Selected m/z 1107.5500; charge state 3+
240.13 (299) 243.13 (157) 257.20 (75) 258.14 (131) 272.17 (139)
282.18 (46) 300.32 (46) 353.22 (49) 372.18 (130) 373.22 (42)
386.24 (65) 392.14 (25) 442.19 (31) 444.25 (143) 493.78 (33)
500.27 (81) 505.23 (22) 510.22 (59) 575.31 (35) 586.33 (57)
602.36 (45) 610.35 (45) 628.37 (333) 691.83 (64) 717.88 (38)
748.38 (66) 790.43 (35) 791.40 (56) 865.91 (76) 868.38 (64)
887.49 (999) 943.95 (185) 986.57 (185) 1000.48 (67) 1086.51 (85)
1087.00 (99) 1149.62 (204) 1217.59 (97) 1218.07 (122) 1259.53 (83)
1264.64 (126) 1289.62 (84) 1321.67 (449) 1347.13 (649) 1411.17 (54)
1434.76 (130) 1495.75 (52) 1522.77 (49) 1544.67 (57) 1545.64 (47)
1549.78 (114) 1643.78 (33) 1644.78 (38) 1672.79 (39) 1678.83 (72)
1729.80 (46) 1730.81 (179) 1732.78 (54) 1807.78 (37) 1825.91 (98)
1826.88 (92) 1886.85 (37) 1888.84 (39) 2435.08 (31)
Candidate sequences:
#1 LEEKKPPEADMNIFEDIGDYVPSTTKTPR (prob. 99%)
Formula: C146H230N36O50S
Calculated monoisotopic mass: 3319.6282 Da
Precursor error: -0.0 ppm
Bond coverage: 18 of 28
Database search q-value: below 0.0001
Species: Mus musculus
Measured neutral mass: 3319.628 Da
Residues whose order the peaks leave open: L1-E2, P6-N12, S23-T24, T25-K26, P28-R29
Explained peaks: internal-EK-H2O 240.13 | b2 243.13 | internal-KK 257.20 | internal-EK 258.14 | y2 272.17 | b3 372.18 | y3 373.22 | internal-EKK 386.24 | internal-FED 392.14 | y8++ 444.25 | y9++ 493.78 | b4 500.27 | internal-IFED 505.23 | internal-PPEAD 510.22 | y10++ 575.31 | y5 602.36 | b5-H2O 610.35 | b5 628.37 | b12++ 691.83 | y13++ 717.88 | b13++ 748.38 | y7 790.43 | y8 887.49 | b16++ 943.95 | y9 986.57 | b17++ 1000.48 | b19++ 1086.51 | y10 1149.62 | b21++ 1217.59 | y11 1264.64 | y23-H2O++ 1289.62 | y12 1321.67 | y24++ 1347.13 | y25++ 1411.17 | y13 1434.76 | b13 1495.75 | y14 1549.78 | y15 1678.83 | y16 1825.91

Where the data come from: Taxonomy: Mus musculus. Cleaved with trypsin. Acquisition details: instrument Q Exactive HF-X, fragmentation HCD.